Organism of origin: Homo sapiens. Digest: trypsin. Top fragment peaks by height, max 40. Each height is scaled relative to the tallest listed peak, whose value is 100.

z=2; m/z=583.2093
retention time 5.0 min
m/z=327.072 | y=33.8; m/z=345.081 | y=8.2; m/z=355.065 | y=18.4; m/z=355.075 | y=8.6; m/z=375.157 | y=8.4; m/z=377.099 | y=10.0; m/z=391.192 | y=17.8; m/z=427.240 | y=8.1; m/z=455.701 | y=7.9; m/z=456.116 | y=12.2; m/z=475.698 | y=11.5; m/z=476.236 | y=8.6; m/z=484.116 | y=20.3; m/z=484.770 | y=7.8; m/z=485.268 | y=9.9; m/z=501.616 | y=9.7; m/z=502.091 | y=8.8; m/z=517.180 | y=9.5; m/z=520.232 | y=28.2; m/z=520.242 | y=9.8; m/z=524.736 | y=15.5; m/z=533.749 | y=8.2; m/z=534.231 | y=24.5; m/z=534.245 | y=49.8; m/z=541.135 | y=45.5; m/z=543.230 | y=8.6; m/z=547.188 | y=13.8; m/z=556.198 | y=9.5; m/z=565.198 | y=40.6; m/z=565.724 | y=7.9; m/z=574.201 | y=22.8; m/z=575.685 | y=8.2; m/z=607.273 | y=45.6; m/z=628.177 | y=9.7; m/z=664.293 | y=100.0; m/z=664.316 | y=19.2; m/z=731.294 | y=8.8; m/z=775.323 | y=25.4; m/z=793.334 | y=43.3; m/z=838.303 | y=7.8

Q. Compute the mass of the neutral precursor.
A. 1164.404 Da; that is (m/z − 1.00728) times 2.

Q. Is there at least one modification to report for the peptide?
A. Yes. To report: phosphorylation on Y2.

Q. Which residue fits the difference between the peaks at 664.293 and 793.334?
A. The spacing comes out at 129.041. That corresponds to glutamate (E), residue mass 129.043.

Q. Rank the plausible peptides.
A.
  EY(ph)EGSEDTR	firm, 99%

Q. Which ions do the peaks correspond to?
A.
391.192: y(3)
520.232: y(4)
607.273: y(5)
664.293: y(6)
793.334: y(7)
775.323: y(7)-H2O
355.065: b(2)-H2O
484.116: b(3)-H2O
541.135: b(4)-H2O
628.177: b(5)-H2O
345.081: a(2)
574.201: p-H2O 2+

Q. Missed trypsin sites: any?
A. Missed cleavages: none.

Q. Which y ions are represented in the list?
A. y3, y4, y5, y6 and y7.